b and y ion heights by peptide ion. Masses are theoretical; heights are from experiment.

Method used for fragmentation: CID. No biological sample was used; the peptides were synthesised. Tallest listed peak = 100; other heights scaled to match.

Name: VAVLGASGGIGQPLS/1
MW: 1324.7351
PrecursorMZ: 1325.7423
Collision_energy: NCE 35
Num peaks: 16
511.324 2 b(6)
598.356 2 b(7)
655.377 4 b(8)
671.372 3 y(7)
712.399 11 b(9)
728.394 6 y(8)
815.426 5 y(9)
825.483 39 b(10)
882.504 9 b(11)
886.463 2 y(10)
943.484 7 y(11)
1010.563 100 b(12)
1056.568 8 y(12)
1107.616 3 b(13)
1155.637 4 y(13)
1220.700 30 b(14)

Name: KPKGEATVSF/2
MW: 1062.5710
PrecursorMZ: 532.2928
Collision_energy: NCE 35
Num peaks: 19
166.086 14 y(1)
226.155 13 b(2)
253.118 61 y(2)
352.187 4 y(3)
354.250 3 b(3)
356.703 2 b(7)++
406.237 20 b(8)++
449.753 64 b(9)++
453.234 2 y(4)
468.245 2 y(9)++
524.271 30 y(5)
540.314 4 b(5)
611.351 10 b(6)
710.336 2 y(7)
712.399 18 b(7)
811.467 100 b(8)
838.430 15 y(8)
898.499 13 b(9)
935.483 10 y(9)

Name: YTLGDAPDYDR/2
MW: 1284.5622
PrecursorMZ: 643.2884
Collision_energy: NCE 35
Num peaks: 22
265.118 13 b(2)
290.146 3 y(2)
333.148 2 y(5)++
378.202 1 b(3)
435.224 5 b(4)
453.209 7 y(3)
454.691 2 y(8)++
511.233 55 y(9)++
550.251 25 b(5)
561.757 6 y(10)++
568.236 21 y(4)
621.288 28 b(6)
665.289 100 y(5)
718.341 1 b(7)
736.326 45 y(6)
833.368 4 b(8)
851.353 26 y(7)
908.374 69 y(8)
996.431 2 b(9)
1021.458 48 y(9)
1111.458 4 b(10)
1122.506 2 y(10)

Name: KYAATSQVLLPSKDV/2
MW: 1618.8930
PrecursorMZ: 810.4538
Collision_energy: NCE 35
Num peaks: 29
292.166 2 b(2)
361.208 6 y(3)
363.203 2 b(3)
434.240 6 b(4)
448.240 3 y(4)
481.769 2 b(9)++
535.287 3 b(5)
545.293 69 y(5)
622.320 3 b(6)
630.353 1 b(12)++
658.377 24 y(6)
664.875 2 y(13)++
694.401 10 b(13)++
746.406 3 y(14)++
750.378 5 b(7)
751.914 58 b(14)++
771.461 10 y(7)
849.446 9 b(8)
870.529 4 y(8)
962.531 23 b(9)
998.588 2 y(9)
1075.615 100 b(10)
1085.620 5 y(10)
1172.667 2 b(11)
1186.668 3 y(11)
1257.705 4 y(12)
1259.699 4 b(12)
1328.742 7 y(13)
1491.805 7 y(14)

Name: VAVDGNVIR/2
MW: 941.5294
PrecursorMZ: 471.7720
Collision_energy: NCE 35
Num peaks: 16
171.113 32 b(2)
175.119 7 y(1)
270.181 13 b(3)
288.203 10 y(2)
385.208 15 b(4)
387.271 56 y(3)
422.238 7 y(8)++
442.230 1 b(5)
501.314 4 y(4)
556.273 2 b(6)
558.336 32 y(5)
655.341 3 b(7)
673.363 73 y(6)
768.425 4 b(8)
772.431 100 y(7)
843.468 11 y(8)

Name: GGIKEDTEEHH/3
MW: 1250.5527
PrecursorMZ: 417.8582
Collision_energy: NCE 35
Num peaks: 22
147.071 7 y(2)++
156.077 36 y(1)
211.593 7 y(3)++
228.134 7 b(3)
276.114 4 y(4)++
293.136 7 y(2)
326.638 100 y(5)++
351.177 24 b(7)++
356.229 12 b(4)
384.151 15 y(6)++
422.178 6 y(3)
448.673 6 y(7)++
485.272 10 b(5)
512.720 45 y(8)++
548.749 33 b(10)++
551.221 34 y(4)
569.262 36 y(9)++
600.299 90 b(6)
652.269 3 y(5)
701.346 28 b(7)
830.389 6 b(8)
959.432 9 b(9)

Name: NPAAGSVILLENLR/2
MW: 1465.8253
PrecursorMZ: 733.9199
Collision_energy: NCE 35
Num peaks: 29
212.103 2 b(2)
283.140 9 b(3)
288.203 4 y(2)
354.177 13 b(4)
402.246 28 y(3)
411.199 8 b(5)
435.774 2 y(7)++
485.308 2 y(8)++
498.231 10 b(6)
531.289 77 y(4)
557.335 6 y(10)++
592.854 8 y(11)++
597.299 21 b(7)
628.372 11 y(12)++
644.373 63 y(5)
676.898 41 y(13)++
710.383 38 b(8)
757.457 57 y(6)
823.467 40 b(9)
870.541 100 y(7)
936.551 46 b(10)
969.609 94 y(8)
1056.641 27 y(9)
1065.594 20 b(11)
1113.663 65 y(10)
1179.637 6 b(12)
1184.700 36 y(11)
1255.737 6 y(12)
1292.721 6 b(13)